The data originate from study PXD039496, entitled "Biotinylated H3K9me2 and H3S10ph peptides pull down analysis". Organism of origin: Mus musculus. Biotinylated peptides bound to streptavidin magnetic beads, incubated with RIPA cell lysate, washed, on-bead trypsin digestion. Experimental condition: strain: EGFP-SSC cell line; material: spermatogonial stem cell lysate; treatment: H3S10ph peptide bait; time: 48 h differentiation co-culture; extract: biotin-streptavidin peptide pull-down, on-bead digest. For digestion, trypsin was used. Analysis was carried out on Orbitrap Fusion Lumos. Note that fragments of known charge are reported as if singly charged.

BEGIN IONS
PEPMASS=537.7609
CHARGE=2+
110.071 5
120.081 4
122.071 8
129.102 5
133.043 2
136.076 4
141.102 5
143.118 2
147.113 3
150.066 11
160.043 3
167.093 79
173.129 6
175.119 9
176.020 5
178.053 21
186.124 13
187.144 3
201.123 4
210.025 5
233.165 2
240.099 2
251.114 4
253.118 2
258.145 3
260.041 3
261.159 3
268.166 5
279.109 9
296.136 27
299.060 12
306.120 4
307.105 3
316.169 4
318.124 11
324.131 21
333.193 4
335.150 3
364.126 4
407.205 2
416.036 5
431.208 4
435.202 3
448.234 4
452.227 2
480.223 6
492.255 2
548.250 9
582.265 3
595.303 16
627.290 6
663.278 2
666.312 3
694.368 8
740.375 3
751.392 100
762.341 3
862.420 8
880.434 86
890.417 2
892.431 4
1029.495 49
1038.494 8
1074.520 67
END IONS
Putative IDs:
- [Carbamidomethyl]-HEGVFIC[Carbamidomethyl]R, moderate
- H[Carbamidomethyl]EGVFIC[Carbamidomethyl]R, very low
Localization is not certain.
Source protein: rRNA 2'-O-methyltransferase fibrillarin (Fbl, P35550); Residues: 99-106; Organism: Mus musculus; Observed mass: 1073.507 Da
Annotated peaks (first sequence): 751.392 -> y6, 880.434 -> y7, 167.093 -> a1, 1074.520 -> precursor, 296.136 -> a2, 324.131 -> b2, 595.303 -> y4, 318.124 -> y2-NH3, 175.119 -> y1, 694.368 -> y5, 862.420 -> y7-H2O, 480.223 -> b4, 627.290 -> b5, 110.071 -> imm(H), 448.234 -> y3, 120.081 -> imm(F), 306.120 -> b2-H2O, 431.208 -> y3-NH3, 740.375 -> b6, 261.159 -> internal FI, 335.150 -> y2, 452.227 -> a4, 233.165 -> internal FI-CO, 133.043 -> imm(C(cam))